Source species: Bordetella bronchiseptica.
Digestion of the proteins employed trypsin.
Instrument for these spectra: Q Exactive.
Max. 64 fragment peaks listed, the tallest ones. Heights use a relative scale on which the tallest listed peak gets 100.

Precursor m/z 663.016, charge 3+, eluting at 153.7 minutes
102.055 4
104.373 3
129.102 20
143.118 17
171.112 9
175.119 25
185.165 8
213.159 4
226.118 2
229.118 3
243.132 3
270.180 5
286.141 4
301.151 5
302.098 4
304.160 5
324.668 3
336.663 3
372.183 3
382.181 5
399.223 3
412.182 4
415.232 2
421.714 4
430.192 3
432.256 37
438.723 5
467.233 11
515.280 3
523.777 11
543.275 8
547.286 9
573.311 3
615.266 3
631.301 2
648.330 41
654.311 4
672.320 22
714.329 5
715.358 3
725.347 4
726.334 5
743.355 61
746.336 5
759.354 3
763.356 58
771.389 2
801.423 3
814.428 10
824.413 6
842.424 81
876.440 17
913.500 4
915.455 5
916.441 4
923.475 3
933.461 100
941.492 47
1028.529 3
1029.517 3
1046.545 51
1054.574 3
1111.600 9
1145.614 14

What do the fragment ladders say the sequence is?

The precursor at m/z 663.016, charge 3+, has a neutral mass of 1986.026 Da.

The y series goes from the C-terminus, and its starting value is water plus a proton (19.018):
y1 175.119: +156.101 = R
y2 304.160: +129.041 = E
y3 432.256: +128.096 = K
y4 547.286: +115.030 = D
y5 648.330: +101.044 = T
y6 763.356: +115.026 = D
y7 876.440: +113.084 = L/I
y8 933.461: +57.021 = G
y9 1046.545: +113.084 = L/I
y10 1145.614: +99.069 = V
From the last y ion to the whole peptide (MH+): 841.42 = a gap, not read here

b series (read from the N-terminus; start 1.007, a proton):
b? 301.151: +300.144 = a gap, not read here
b? 430.192: +129.041 = E
b? 543.275: +113.083 = L/I
b? 672.320: +129.045 = E
b? 743.355: +71.035 = A
b? 842.424: +99.069 = V
b? 941.492: +99.068 = V
b? 1054.574: +113.082 = L/I
b? 1111.600: +57.026 = G

Together the steps give [300.144 Da]ELEAVVLGLDTDKER, with each open stretch written as its mass. L is written for L/I.

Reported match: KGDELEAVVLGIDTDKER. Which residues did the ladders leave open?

- KGD: calculated 300.143, observed 300.144
The peptide's calculated mass is 1986.027 Da.

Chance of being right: 99%
Peak assignments: 175.119 -> y1, 304.160 -> y2, 432.256 -> y3, 547.286 -> y4, 648.330 -> y5, 324.668 -> y5++, 763.356 -> y6, 382.181 -> y6++, 876.440 -> y7, 438.723 -> y7++, 933.461 -> y8, 467.233 -> y8++, 1046.545 -> y9, 523.777 -> y9++, 1145.614 -> y10, 573.311 -> y10++, 301.151 -> b3, 430.192 -> b4, 543.275 -> b5, 672.320 -> b6, 336.663 -> b6++, 743.355 -> b7, 372.183 -> b7++, 842.424 -> b8, 421.714 -> b8++, 941.492 -> b9, 1054.574 -> b10, 1111.600 -> b11, 415.232 -> y3-NH3, 631.301 -> y5-NH3, 746.336 -> y6-NH3, 915.455 -> y8-H2O, 916.441 -> y8-NH3, 1028.529 -> y9-H2O, 1029.517 -> y9-NH3, 412.182 -> b4-H2O, 654.311 -> b6-H2O, 725.347 -> b7-H2O, 726.334 -> b7-NH3, 824.413 -> b8-H2O, 923.475 -> b9-H2O, 515.280 -> a5, 715.358 -> a7, 814.428 -> a8, 913.500 -> a9, 143.118 -> int. AV-CO, 171.112 -> int. AV, 185.165 -> int. VL-CO, 213.159 -> int. VL, 229.118 -> int. ID, 243.132 -> int. EL, 270.180 -> int. AVV, 286.141 -> int. GID, 302.098 -> int. GDE, 399.223 -> int. EAVV, 102.055 -> E immonium